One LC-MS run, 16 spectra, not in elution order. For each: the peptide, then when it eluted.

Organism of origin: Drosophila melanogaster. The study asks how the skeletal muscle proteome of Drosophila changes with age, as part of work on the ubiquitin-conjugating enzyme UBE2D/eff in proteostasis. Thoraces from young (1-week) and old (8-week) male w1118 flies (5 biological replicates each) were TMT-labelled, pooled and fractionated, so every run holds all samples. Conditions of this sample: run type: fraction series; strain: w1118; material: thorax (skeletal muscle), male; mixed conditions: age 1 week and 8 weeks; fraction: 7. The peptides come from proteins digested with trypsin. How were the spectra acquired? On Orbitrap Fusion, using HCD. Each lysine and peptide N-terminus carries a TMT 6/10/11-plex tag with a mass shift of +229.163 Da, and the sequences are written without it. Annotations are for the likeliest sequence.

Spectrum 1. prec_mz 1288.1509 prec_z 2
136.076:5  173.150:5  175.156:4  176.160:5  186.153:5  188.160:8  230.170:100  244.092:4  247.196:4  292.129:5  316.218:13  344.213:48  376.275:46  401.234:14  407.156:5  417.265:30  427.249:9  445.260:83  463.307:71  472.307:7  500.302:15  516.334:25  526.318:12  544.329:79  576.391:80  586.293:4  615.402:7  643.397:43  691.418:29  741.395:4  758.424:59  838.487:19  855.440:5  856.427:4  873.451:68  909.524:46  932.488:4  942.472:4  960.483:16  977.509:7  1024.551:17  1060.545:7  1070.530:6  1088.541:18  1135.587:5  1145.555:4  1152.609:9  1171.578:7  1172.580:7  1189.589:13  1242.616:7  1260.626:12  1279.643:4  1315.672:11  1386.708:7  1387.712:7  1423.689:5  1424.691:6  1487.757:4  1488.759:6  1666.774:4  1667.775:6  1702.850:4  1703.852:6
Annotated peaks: 136.076 imm Y; 230.170 cleaved tag; 244.092 int QD; 292.129 int YQ; 316.218 a1; 344.213 b1; 376.275 y1; 407.156 int YQD; 417.265 a2; 427.249 b2-H2O; 445.260 b2; 463.307 y2; 516.334 a3; 526.318 b3-H2O; 544.329 b3; 576.391 y3; 615.402 a4; 643.397 b4; 691.418 y4; 741.395 b5-NH3; 758.424 b5; 838.487 y5; 855.440 b6-H2O; 856.427 b6-NH3; 873.451 b6; 909.524 y6; 932.488 a7; 942.472 b7-H2O; 960.483 b7; 1024.551 y7; 1060.545 a8; 1070.530 b8-H2O; 1088.541 b8; 1135.587 y8-NH3; 1152.609 y8; 1171.578 b9-H2O; 1172.580 b9-H2O 13C; 1189.589 b9; 1242.616 b10-H2O; 1260.626 b10; 1279.643 prec-NH3 2+; 1315.672 y9; 1386.708 y10; 1387.712 y10 13C; 1423.689 b11; 1424.691 b11 13C; 1487.757 y11; 1488.759 y11 13C; 1666.774 b13; 1667.775 b13 13C; 1702.850 y13; 1703.852 y13 13C
Candidate: NTVVDDSQTAYQDAFDISK
Certainty: 0.99
Recorded at 82.4 min

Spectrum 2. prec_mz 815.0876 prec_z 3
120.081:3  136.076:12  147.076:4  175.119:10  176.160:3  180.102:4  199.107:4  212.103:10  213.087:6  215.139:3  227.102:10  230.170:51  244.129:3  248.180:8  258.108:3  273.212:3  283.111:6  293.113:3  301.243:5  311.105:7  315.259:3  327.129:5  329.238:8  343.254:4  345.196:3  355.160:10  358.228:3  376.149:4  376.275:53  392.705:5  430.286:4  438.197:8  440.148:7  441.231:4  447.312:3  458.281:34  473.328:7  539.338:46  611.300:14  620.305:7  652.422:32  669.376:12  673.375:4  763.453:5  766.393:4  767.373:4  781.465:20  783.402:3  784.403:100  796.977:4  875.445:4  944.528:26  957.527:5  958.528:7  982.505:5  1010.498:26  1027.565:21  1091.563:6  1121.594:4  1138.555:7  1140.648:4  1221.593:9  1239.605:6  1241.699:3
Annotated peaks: 136.076 imm Y; 199.107 int EP-CO; 212.103 int PN; 213.087 int DP; 215.139 int TI; 227.102 int EP; 230.170 cleaved tag; 258.108 int EQ; 283.111 int M[Oxidation]Y-CO; 293.113 int YE; 301.243 a1; 311.105 int M[Oxidation]Y; 327.129 int PND; 329.238 b1; 355.160 int PEQ; 376.275 y1; 430.286 a2; 440.148 int M[Oxidation]YE; 458.281 b2; 539.338 y2; 652.422 y3; 669.376 b4; 763.453 y4-H2O; 766.393 b5-H2O; 767.373 b5-NH3; 781.465 y4; 784.403 b5; 944.528 y5; 982.505 a7; 1010.498 b7; 1027.565 y6-CH4SO; 1091.563 y6; 1138.555 b8; 1140.648 y7-CH4SO; 1221.593 b9-H2O; 1239.605 b9; 1241.699 y8-CH4SO
Candidate: VEPNDPEQTIM[Oxidation]YELYK
Certainty: 0.99
Recorded at 91.3 min

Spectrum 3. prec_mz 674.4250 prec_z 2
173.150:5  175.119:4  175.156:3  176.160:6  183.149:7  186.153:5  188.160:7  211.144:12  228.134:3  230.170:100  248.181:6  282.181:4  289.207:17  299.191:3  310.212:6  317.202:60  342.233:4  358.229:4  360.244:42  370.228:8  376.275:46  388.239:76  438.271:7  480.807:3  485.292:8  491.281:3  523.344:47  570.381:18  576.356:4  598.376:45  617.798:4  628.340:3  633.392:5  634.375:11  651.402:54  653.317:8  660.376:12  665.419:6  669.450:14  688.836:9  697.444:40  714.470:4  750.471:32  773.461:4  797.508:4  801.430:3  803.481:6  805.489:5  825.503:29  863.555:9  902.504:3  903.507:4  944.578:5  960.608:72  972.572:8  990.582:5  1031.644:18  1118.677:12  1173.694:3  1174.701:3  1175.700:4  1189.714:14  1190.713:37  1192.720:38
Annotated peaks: 183.149 int PL-CO; 211.144 int PL; 228.134 int VQ; 230.170 cleaved tag; 282.181 int APL; 289.207 a1; 310.212 int PLV; 317.202 b1; 360.244 a2; 370.228 b2-H2O; 376.275 y1; 388.239 b2; 438.271 int PLVQ; 480.807 y6 2+; 485.292 b3; 523.344 y2; 570.381 a4; 598.376 b4; 633.392 y3-H2O; 634.375 y3-NH3; 651.402 y3; 665.419 prec-H2O 2+; 669.450 a5; 697.444 b5; 750.471 y4; 797.508 a6; 825.503 b6; 863.555 y5; 944.578 a7; 960.608 y6; 972.572 b7; 1031.644 y7
Candidate: SAPLVQFK
Certainty: 0.99
Recorded at 72.5 min

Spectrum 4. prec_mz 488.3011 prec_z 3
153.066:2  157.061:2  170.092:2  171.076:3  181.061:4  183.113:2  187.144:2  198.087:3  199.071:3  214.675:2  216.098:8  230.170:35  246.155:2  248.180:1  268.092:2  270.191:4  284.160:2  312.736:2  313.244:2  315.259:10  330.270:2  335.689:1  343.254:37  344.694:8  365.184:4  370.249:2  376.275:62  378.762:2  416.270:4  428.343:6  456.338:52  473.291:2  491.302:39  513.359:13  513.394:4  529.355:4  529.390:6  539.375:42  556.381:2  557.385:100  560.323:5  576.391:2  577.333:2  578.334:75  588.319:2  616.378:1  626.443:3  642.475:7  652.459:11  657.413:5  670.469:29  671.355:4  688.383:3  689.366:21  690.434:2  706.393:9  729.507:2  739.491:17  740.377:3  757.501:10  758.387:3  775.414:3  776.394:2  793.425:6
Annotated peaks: 198.087 int SQ-H2O; 216.098 int SQ; 230.170 cleaved tag; 246.155 y2 2+; 315.259 a1; 343.254 b1; 344.694 y4-H2O 2+; 376.275 y1; 428.343 a2; 456.338 b2; 473.291 y2-H2O; 491.302 y2; 529.390 a3; 539.375 b3-H2O; 557.385 b3; 560.323 y3-H2O; 578.334 y3; 642.475 a4; 652.459 b4-H2O; 670.469 b4; 688.383 y4-H2O; 689.366 y4-NH3; 706.393 y4; 729.507 a5; 739.491 b5-H2O; 757.501 b5; 775.414 y5-H2O; 776.394 y5-NH3; 793.425 y5
Candidate: LITLSQSDK
Certainty: 0.99
Recorded at 68.2 min

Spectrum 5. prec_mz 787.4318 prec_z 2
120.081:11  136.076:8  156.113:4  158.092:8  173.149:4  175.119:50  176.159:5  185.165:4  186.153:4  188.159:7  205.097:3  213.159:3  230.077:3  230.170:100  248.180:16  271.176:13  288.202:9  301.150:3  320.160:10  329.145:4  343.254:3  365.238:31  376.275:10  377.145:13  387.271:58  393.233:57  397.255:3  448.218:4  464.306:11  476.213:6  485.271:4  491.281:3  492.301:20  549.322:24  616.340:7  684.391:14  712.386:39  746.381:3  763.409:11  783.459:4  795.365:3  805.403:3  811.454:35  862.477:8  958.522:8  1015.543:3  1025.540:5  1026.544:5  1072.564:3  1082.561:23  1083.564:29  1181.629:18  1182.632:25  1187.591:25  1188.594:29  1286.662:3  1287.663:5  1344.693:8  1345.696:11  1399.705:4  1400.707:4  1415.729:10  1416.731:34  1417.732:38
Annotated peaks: 120.081 imm F; 136.076 imm Y; 158.092 y1-NH3; 175.119 y1; 185.165 int VL-CO; 205.097 int FG; 213.159 int VL; 230.077 int GGD; 230.170 cleaved tag; 271.176 y2-NH3; 288.202 y2; 320.160 int VGY; 329.145 int GGDV; 365.238 a1; 377.145 int FGGD; 387.271 y3; 393.233 b1; 464.306 a2; 485.271 y4-NH3; 492.301 b2; 549.322 b3; 616.340 y6; 684.391 a4; 712.386 b4; 746.381 y7-NH3; 763.409 y7; 783.459 a5; 811.454 b5; 862.477 y8; 958.522 b6; 1015.543 b7; 1025.540 y9; 1026.544 y9 13C; 1072.564 b8; 1082.561 y10; 1083.564 y10 13C; 1181.629 y11; 1182.632 y11 13C; 1187.591 b9; 1188.594 b9 13C; 1286.662 b10; 1287.663 b10 13C
Candidate: YVGYVFGGDVLR
Certainty: 0.99
Recorded at 97.5 min

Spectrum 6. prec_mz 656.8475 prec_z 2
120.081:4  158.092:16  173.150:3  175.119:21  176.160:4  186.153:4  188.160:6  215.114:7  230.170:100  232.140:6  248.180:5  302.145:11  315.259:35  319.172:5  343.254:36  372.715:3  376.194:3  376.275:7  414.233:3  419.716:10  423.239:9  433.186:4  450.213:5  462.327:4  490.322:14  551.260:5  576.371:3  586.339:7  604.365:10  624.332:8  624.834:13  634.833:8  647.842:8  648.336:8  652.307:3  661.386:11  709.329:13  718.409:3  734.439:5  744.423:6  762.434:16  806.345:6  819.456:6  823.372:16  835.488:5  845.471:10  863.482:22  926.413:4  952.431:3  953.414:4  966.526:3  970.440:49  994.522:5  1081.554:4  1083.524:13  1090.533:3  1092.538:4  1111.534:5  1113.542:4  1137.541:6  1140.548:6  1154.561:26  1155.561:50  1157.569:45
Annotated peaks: 120.081 imm F; 158.092 y1-NH3; 175.119 y1; 215.114 y2-NH3; 230.170 cleaved tag; 232.140 y2; 302.145 y3-NH3; 315.259 a1; 319.172 y3; 343.254 b1; 433.186 y4-NH3; 450.213 y4; 462.327 a2; 490.322 b2; 551.260 y5; 576.371 a3; 604.365 b3; 647.842 prec-H2O 2+; 648.336 prec-NH3 2+; 652.307 y6; 661.386 b4; 709.329 y7; 734.439 a5; 744.423 b5-H2O; 762.434 b5; 806.345 y8-NH3; 823.372 y8; 835.488 a6; 845.471 b6-H2O; 863.482 b6; 952.431 y9-H2O; 953.414 y9-NH3; 966.526 a7; 970.440 y9; 994.522 b7; 1081.554 b8
Candidate: IFNGTTMSGR
Certainty: 0.99
Recorded at 50.6 min

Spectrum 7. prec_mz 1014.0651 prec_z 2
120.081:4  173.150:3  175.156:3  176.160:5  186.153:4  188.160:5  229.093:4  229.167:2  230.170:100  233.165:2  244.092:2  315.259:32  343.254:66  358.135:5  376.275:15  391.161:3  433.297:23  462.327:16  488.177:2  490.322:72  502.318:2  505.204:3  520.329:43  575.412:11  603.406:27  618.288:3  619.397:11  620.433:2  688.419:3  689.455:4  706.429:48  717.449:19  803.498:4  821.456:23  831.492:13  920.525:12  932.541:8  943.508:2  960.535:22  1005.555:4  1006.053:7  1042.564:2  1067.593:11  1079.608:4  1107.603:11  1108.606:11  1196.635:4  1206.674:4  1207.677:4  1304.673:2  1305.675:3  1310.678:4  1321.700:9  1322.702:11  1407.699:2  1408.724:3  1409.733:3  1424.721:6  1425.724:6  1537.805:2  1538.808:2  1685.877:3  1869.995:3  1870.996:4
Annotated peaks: 120.081 imm F; 229.093 int NN; 230.170 cleaved tag; 244.092 int NE; 315.259 a1; 343.254 b1; 358.135 int NNE; 376.275 y1; 391.161 int NEF; 433.297 y2; 462.327 a2; 490.322 b2; 502.318 y3-H2O; 505.204 int NNEF; 520.329 y3; 575.412 a3; 603.406 b3; 619.397 y4; 688.419 y5-H2O; 689.455 a4; 706.429 y5; 717.449 b4; 803.498 a5; 821.456 y6; 831.492 b5; 920.525 y7; 932.541 a6; 943.508 b6-NH3; 960.535 b6; 1005.555 prec-NH3 2+; 1006.053 prec-NH3 2+ 13C; 1067.593 y8; 1079.608 a7; 1107.603 b7; 1108.606 b7 13C; 1196.635 y9; 1206.674 b8; 1207.677 b8 13C; 1304.673 b9-NH3; 1305.675 b9-NH3 13C; 1310.678 y10; 1321.700 b9; 1322.702 b9 13C; 1407.699 y11-NH3; 1408.724 b10; 1409.733 b10 13C; 1424.721 y11; 1425.724 y11 13C; 1537.805 y12; 1538.808 y12 13C
Candidate: LFINNEFVDSVSGK
Certainty: 0.99
Recorded at 112.6 min

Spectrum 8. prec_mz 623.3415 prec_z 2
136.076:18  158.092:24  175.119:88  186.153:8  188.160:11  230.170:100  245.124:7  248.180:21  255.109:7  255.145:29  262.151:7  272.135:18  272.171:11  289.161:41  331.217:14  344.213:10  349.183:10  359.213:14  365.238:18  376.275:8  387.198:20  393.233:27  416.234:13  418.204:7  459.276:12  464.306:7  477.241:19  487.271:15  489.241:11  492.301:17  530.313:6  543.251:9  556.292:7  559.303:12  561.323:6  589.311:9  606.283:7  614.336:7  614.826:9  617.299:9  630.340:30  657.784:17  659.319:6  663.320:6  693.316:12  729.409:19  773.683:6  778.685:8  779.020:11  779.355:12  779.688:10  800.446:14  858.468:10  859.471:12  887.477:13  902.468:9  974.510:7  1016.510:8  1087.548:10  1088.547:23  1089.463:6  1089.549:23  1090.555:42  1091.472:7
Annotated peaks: 158.092 y1-NH3; 175.119 y1; 230.170 cleaved tag; 255.145 y2-NH3; 272.171 y2; 344.213 b1; 559.303 b3; 614.336 prec-H2O 2+; 614.826 prec-NH3 2+; 630.340 b4; 729.409 b5; 800.446 b6; 887.477 b7; 902.468 y9; 974.510 b8
Candidate: NTNAVASSPR
Certainty: 0.99
Recorded at 28.1 min

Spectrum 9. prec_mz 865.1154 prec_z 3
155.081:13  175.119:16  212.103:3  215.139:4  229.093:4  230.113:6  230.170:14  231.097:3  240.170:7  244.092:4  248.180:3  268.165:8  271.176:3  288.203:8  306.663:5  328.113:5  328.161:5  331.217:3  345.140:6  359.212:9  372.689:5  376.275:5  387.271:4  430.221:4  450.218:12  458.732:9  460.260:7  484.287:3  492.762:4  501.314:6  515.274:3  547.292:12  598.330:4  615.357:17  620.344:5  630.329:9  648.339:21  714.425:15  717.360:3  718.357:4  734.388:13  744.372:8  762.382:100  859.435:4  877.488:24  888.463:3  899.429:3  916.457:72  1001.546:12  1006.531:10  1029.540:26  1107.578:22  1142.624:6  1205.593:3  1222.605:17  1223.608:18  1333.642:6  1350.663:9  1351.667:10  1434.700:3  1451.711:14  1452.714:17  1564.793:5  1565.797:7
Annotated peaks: 155.081 int PG; 175.119 y1; 212.103 int NP; 215.139 int IT; 229.093 int NN; 230.113 int TQ; 230.170 cleaved tag; 231.097 int TE; 244.092 int QD; 268.165 int PGI; 271.176 y2-NH3; 288.203 y2; 328.161 int VNN; 331.217 a1; 345.140 int TQD; 359.212 b1; 387.271 y3; 460.260 b2; 484.287 y4-NH3; 501.314 y4; 547.292 b3; 598.330 y5-NH3; 615.357 y5; 620.344 a4; 630.329 b4-H2O; 648.339 b4; 714.425 y6; 717.360 y12-H2O 2+; 734.388 a5; 744.372 b5-H2O; 762.382 b5; 859.435 b6; 877.488 y7; 888.463 a7; 899.429 b7-NH3; 916.457 b7; 1001.546 a8; 1006.531 y8; 1029.540 b8; 1107.578 y9; 1142.624 b9; 1222.605 y10; 1223.608 y10 13C; 1333.642 y11-NH3; 1350.663 y11; 1351.667 y11 13C; 1451.711 y12; 1452.714 y12 13C; 1564.793 y13; 1565.797 y13 13C
Candidate: ETSTNPGIITQDTEYVNNVLR
Certainty: 0.99
Recorded at 90.5 min

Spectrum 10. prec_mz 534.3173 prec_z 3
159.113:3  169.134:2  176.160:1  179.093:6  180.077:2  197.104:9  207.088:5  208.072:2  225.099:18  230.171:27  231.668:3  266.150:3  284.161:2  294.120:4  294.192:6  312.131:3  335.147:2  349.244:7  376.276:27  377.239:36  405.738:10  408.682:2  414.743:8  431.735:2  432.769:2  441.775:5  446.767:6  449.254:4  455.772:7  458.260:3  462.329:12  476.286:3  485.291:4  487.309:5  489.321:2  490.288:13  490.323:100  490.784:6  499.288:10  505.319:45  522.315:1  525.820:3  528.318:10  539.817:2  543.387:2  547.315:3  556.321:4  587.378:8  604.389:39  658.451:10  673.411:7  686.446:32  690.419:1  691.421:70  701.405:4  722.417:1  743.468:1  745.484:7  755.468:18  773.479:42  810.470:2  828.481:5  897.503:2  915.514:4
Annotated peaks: 197.104 int SH-CO; 207.088 int SH-H2O; 225.099 int SH; 230.171 cleaved tag; 266.150 int PVS-H2O; 284.161 int PVS; 294.120 int SHS-H2O; 312.131 int SHS; 349.244 a1; 376.276 y1; 377.239 b1; 405.738 y5-H2O 2+; 414.743 y5 2+; 446.767 b6-H2O 2+; 449.254 y6-H2O 2+; 455.772 b6 2+; 458.260 y6 2+; 462.329 a2; 487.309 y2-H2O; 490.288 b7-H2O 2+; 490.323 b2; 499.288 b7 2+; 505.319 y2; 528.318 prec-H2O 3+; 539.817 b8-H2O 2+; 547.315 y8-H2O 2+; 556.321 y8 2+; 587.378 b3; 604.389 y3; 658.451 a4; 673.411 y4-H2O; 686.446 b4; 691.421 y4; 745.484 a5; 755.468 b5-H2O; 773.479 b5; 810.470 y5-H2O; 828.481 y5; 897.503 y6-H2O; 915.514 y6
Candidate: FIPVSHSVEK
Certainty: 0.90
Recorded at 58.3 min

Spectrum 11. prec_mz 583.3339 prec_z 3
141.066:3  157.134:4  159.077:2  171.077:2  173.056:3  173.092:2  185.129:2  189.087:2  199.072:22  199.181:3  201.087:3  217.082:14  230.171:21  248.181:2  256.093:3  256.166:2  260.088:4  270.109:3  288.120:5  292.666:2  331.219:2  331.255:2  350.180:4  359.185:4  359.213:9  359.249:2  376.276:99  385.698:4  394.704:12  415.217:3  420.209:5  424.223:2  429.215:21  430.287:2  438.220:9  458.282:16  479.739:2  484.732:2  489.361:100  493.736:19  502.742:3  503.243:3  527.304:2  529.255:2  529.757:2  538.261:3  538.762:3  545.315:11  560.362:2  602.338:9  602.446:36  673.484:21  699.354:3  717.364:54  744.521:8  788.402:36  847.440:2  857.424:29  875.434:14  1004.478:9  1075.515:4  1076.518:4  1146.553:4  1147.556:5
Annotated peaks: 141.066 int AS-H2O; 157.134 int AL-CO; 159.077 int AS; 173.056 int GD; 173.092 int EA-CO; 185.129 int AL; 189.087 int SE-CO; 199.072 int SE-H2O; 201.087 int EA; 217.082 int SE; 230.171 cleaved tag; 256.166 int AAL; 260.088 int SGD; 270.109 int ASE-H2O; 288.120 int ASE; 331.219 a1; 359.213 b1; 359.249 y1-NH3; 376.276 y1; 430.287 a2; 458.282 b2; 489.361 y2; 527.304 b3-H2O; 545.315 b3; 602.338 b4; 602.446 y3; 673.484 y4; 699.354 b5-H2O; 717.364 b5; 744.521 y5; 788.402 b6; 847.440 a7; 857.424 b7-H2O; 875.434 b7; 1004.478 b8; 1075.515 b9; 1076.518 b9 13C; 1146.553 b10; 1147.556 b10 13C
Candidate: EVSGDASEAALLK
Certainty: 0.99
Recorded at 61.6 min

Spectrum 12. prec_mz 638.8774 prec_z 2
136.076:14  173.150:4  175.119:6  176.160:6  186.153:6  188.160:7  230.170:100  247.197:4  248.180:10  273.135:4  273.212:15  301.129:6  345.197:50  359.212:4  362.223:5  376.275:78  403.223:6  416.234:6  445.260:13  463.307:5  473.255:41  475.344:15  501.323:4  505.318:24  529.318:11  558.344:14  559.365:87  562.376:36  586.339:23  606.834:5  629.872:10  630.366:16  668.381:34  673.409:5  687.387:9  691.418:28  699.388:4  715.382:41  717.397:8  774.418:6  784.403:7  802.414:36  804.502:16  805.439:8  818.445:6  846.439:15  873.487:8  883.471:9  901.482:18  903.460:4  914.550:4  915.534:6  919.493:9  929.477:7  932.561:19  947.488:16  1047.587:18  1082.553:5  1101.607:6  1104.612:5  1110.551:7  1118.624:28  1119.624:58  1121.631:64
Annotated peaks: 230.170 cleaved tag; 345.197 b1; 376.275 y1; 445.260 a2; 473.255 b2; 475.344 y2; 558.344 a3; 562.376 y3; 586.339 b3; 629.872 prec-H2O 2+; 630.366 prec-NH3 2+; 673.409 y4-H2O; 687.387 a4; 691.418 y4; 715.382 b4; 774.418 a5; 784.403 b5-H2O; 802.414 b5; 804.502 y5; 873.487 a6; 883.471 b6-H2O; 901.482 b6; 914.550 y6-H2O; 915.534 y6-NH3; 932.561 y6
Candidate: DQLESVK
Certainty: 0.99
Recorded at 38.9 min

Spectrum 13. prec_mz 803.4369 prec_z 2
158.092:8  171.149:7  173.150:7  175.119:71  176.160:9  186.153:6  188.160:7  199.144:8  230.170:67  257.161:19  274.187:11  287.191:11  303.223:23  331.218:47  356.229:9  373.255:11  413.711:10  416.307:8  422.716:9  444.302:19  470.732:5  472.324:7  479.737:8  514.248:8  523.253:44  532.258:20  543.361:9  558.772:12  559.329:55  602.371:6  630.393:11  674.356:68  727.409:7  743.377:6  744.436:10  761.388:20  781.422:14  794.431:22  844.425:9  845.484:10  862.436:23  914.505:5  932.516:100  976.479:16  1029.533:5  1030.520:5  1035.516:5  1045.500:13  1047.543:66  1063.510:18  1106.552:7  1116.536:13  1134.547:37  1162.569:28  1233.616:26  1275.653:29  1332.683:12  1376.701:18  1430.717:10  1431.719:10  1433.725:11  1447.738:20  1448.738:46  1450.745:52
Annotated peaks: 158.092 y1-NH3; 171.149 int VV-CO; 175.119 y1; 199.144 int VV; 230.170 cleaved tag; 257.161 y2-NH3; 274.187 y2; 303.223 a1; 331.218 b1; 356.229 y3-NH3; 373.255 y3; 416.307 a2; 444.302 b2; 472.324 y4; 543.361 y5; 559.329 b3; 630.393 y6; 674.356 b4; 727.409 y7-NH3; 743.377 b5-H2O; 744.436 y7; 761.388 b5; 794.431 prec-H2O 2+; 844.425 b6-H2O; 845.484 y8; 862.436 b6; 914.505 y9-H2O; 932.516 y9; 976.479 b7; 1029.533 y10-H2O; 1030.520 y10-NH3; 1035.516 a8; 1045.500 b8-H2O; 1047.543 y10; 1063.510 b8; 1106.552 a9; 1116.536 b9-H2O; 1134.547 b9; 1162.569 y11; 1233.616 b10; 1275.653 y12; 1332.683 b11
Candidate: TLDDSTNSAVVVR
Certainty: 0.99
Recorded at 41.5 min

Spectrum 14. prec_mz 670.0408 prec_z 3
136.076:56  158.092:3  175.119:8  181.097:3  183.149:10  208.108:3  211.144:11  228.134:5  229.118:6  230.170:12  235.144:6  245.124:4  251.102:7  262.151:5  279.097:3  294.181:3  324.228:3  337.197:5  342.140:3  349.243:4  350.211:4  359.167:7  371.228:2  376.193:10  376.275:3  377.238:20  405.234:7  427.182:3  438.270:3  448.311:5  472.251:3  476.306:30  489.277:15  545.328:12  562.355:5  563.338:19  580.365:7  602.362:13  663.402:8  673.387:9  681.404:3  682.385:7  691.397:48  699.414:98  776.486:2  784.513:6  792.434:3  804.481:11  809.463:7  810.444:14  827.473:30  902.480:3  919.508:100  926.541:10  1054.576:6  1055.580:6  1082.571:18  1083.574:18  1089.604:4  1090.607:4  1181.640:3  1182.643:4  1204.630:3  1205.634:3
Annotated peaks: 136.076 imm Y; 158.092 y1-NH3; 175.119 y1; 183.149 int PL-CO; 211.144 int PL; 228.134 int VQ; 229.118 int LD; 230.170 cleaved tag; 245.124 y2-NH3; 251.102 int DY-CO; 262.151 y2; 279.097 int DY; 324.228 int PLL; 349.243 a1; 350.211 y6 2+; 359.167 y3-NH3; 376.193 y3; 377.238 b1; 405.234 y7-H2O 2+; 438.270 int VQPL; 448.311 a2; 472.251 y4-NH3; 476.306 b2; 489.277 y4; 545.328 b3-H2O; 563.338 b3; 602.362 y5; 663.402 a4; 673.387 b4-H2O; 681.404 y6-H2O; 682.385 y6-NH3; 691.397 b4; 699.414 y6; 776.486 a5; 804.481 b5; 809.463 y7-H2O; 810.444 y7-NH3; 827.473 y7; 902.480 b6-NH3; 919.508 b6; 926.541 y8; 1054.576 a7; 1055.580 a7 13C; 1082.571 b7; 1083.574 b7 13C; 1089.604 y9; 1090.607 y9 13C; 1181.640 b8; 1182.643 b8 13C; 1204.630 y10; 1205.634 y10 13C
Candidate: FVSQLDYVQPLLNSR
Certainty: 0.99
Recorded at 111.7 min

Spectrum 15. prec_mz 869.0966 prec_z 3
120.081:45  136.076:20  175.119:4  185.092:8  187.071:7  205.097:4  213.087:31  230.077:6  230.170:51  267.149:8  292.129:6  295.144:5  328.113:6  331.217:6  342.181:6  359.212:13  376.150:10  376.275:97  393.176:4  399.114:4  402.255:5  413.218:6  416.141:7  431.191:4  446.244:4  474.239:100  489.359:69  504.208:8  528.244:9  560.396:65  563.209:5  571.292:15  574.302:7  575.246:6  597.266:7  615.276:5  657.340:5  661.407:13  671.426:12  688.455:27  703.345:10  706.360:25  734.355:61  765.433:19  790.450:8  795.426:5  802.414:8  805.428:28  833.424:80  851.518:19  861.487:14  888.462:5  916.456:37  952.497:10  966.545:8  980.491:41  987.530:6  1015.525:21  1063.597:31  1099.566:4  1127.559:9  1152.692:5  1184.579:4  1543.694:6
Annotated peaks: 120.081 imm F; 136.076 imm Y; 185.092 int DP-CO; 187.071 int GE; 205.097 int FG; 213.087 int DP; 230.077 int ND; 230.170 cleaved tag; 267.149 int FF-CO; 292.129 int YQ; 295.144 int FF; 328.113 int DPD; 331.217 a1; 359.212 b1; 376.150 int DPY; 376.275 y1; 416.141 int GEND; 446.244 a2; 474.239 b2; 489.359 y2; 504.208 int PDYQ; 560.396 y3; 571.292 b3; 575.246 int PDYQA; 671.426 y4-NH3; 688.455 y4; 706.360 a4; 734.355 b4; 805.428 a5; 833.424 b5; 851.518 y5; 952.497 a6; 966.545 y6; 980.491 b6; 1063.597 y7; 1099.566 a7; 1127.559 b7; 1184.579 b8
Candidate: EDPYVFFGENDPDYQAIK
Certainty: 0.99
Recorded at 103.6 min

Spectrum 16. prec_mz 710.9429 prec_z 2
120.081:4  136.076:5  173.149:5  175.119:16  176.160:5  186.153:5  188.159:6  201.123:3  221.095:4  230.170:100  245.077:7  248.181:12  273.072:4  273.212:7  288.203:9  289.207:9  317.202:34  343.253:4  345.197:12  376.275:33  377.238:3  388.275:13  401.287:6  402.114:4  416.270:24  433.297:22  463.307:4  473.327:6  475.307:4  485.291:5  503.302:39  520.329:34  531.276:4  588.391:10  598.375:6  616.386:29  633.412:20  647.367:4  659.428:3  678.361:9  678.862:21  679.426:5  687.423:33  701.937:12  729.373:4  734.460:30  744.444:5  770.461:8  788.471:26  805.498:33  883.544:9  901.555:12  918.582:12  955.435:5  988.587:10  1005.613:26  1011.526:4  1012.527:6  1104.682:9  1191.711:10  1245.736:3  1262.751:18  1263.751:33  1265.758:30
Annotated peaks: 201.123 int SL; 230.170 cleaved tag; 289.207 a1; 317.202 b1; 376.275 y1; 388.275 a2; 416.270 b2; 433.297 y2; 475.307 a3; 485.291 b3-H2O; 503.302 b3; 520.329 y3; 588.391 a4; 598.375 b4-H2O; 616.386 b4; 633.412 y4; 659.428 a5; 687.423 b5; 701.937 prec-H2O 2+; 734.460 y5; 770.461 b6-H2O; 788.471 b6; 805.498 y6; 883.544 b7-H2O; 901.555 b7; 918.582 y7; 988.587 b8; 1005.613 y8; 1104.682 y9
Candidate: SVSLATLSGK
Certainty: 0.99
Recorded at 71.8 min